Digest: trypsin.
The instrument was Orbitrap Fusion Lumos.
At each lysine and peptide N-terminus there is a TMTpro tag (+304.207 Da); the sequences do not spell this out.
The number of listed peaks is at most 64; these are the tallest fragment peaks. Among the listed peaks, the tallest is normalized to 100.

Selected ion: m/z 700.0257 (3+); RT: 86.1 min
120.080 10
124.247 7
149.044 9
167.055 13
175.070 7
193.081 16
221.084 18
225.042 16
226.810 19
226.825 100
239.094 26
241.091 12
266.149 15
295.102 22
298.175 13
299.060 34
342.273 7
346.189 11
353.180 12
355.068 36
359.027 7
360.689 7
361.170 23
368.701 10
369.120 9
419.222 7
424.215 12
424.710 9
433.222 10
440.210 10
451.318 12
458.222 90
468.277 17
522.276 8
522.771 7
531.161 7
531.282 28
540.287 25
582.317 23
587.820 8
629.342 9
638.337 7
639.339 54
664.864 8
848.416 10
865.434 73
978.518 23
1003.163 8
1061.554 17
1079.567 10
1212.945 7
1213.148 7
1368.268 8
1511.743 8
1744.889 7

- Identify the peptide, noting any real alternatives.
    YNGPELTLTAFEPPASS | high

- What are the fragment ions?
  imm F: 120.080
y2-H2O+: 175.070
y2+: 193.081
internal PPA: 266.149
internal PPAS: 353.180
y4+: 361.170
y5-H2O+: 440.210
y5+: 458.222
b1+: 468.277
b2+: 582.317
b3+: 639.339
b5+: 865.434
b6+: 978.518
b7-H2O+: 1061.554
b7+: 1079.567

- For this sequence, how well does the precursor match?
  The calculated m/z comes out at 700.0270, for an error of -1.8 ppm.

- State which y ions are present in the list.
  y2, y4 and y5.

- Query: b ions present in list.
  b1, b2, b3, b5, b6 and b7.